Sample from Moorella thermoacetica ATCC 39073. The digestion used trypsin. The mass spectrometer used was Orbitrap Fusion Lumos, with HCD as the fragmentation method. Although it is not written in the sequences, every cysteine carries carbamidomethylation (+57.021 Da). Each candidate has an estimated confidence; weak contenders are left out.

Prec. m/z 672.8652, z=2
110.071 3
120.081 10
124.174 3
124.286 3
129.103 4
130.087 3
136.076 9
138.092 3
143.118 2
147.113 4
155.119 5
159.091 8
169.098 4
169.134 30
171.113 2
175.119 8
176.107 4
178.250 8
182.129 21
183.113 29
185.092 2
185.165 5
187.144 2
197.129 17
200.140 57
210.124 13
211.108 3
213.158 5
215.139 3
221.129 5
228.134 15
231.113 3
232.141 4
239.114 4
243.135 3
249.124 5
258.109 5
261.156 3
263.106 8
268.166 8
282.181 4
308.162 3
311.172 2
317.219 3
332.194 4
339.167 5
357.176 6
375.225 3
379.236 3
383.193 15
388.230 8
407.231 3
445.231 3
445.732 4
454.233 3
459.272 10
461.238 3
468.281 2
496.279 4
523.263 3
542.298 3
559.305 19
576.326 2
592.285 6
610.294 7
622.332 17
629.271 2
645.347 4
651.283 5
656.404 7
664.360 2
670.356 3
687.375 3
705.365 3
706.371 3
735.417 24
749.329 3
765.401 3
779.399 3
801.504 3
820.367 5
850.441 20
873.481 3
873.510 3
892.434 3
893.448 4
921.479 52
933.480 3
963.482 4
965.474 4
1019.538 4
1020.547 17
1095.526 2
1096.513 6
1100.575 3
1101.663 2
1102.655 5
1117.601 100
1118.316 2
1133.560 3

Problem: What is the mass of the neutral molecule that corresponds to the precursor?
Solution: By the relation M = (m/z − 1.00728) × 2, M is 1343.716 Da.

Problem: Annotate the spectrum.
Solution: 1117.601: y11, 200.140: a2, 921.479: y9, 169.134: int VP-CO, 735.417: y7, 850.441: y8, 559.305: y11++, 622.332: y6, 1020.547: y10, 197.129: int VP, 383.193: int PVAD, 228.134: b2, 210.124: b2-H2O, 459.272: y5, 136.076: imm(Y), 268.166: int PVA, 388.230: y4, 175.119: y1, 496.279: int PVADL, 232.141: y2, 308.162: b3-NH3, 1100.575: y11-NH3, 706.371: b7-NH3, 461.238: y9++, 407.231: b4-NH3, 211.108: b2-NH3, 143.118: int VA-CO, 171.113: int VA, 664.360: prec-NH3++

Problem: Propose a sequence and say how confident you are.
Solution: QVPVADLYAGVGR [confident]